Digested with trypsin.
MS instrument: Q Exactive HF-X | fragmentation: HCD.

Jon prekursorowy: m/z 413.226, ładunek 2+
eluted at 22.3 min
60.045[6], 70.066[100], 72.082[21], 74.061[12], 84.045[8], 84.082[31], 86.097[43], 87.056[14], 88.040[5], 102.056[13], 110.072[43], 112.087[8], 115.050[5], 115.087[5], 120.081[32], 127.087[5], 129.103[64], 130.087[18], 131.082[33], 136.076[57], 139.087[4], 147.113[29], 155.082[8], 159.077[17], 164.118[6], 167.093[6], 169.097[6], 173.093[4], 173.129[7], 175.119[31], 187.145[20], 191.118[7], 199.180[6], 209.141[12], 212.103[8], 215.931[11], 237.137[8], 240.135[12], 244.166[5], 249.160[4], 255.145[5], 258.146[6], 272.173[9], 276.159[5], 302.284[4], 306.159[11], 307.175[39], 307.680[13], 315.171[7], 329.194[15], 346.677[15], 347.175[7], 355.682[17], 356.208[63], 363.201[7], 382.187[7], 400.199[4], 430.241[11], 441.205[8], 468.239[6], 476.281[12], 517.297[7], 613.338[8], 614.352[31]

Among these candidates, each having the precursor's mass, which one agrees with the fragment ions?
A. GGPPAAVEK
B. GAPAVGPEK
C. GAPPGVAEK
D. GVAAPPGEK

A: GGPPAAVEK.

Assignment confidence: 0.99
Assignments: 147.113 is y1, 276.159 is y2, 517.297 is y5, 614.352 is y6, 307.680 is y6++, 356.208 is y7++, 115.050 is b2, 212.103 is b3, 129.103 is y1-H2O, 130.087 is y1-NH3, 258.146 is y2-H2O, 87.056 is a2, 240.135 is int(PAA), 70.066 is Imm-P, 72.082 is Imm-V, 84.045 is Imm-E-H2O, 84.082 is Imm-K-NH3, 102.056 is Imm-E